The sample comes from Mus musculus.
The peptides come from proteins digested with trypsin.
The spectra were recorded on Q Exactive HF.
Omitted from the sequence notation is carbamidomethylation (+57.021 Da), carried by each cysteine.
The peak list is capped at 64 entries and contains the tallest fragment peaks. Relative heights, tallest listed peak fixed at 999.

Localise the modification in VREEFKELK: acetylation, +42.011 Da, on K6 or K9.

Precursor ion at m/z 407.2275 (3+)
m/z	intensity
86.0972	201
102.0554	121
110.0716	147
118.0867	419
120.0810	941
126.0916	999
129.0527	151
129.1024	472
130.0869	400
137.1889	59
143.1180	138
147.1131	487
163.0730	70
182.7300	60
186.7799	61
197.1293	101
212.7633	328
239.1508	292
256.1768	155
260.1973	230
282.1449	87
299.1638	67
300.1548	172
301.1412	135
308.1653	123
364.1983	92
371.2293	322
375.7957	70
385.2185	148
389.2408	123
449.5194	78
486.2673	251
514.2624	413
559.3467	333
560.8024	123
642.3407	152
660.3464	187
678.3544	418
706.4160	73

The site is K6, that is, VREEFK[Acetyl]ELK. On the basis of y1 at 147.1131, y2 at 260.1973 and y3 at 389.2408, the site that fits is K6, not K9.

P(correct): 99%
Fragment matches: {"Imm-K(ac)-17": 126.0916, "b2-17^2": 120.0810, "y1": 147.1131, "y1-18": 129.1024, "b4": 514.2624, "y1-17": 130.0869, "y4": 559.3467, "y3-18": 371.2293, "b2-17": 239.1508, "a4": 486.2673, "y2": 260.1973, "Imm-L/I": 86.0972, "K[Acetyl]E internal": 300.1548, "b2": 256.1768, "b3": 385.2185, "Imm-K(ac)": 143.1180, "y8^2": 560.8024, "y3": 389.2408, "Imm-E": 102.0554, "K[Acetyl]E-18 internal": 282.1449, "y5": 706.4160}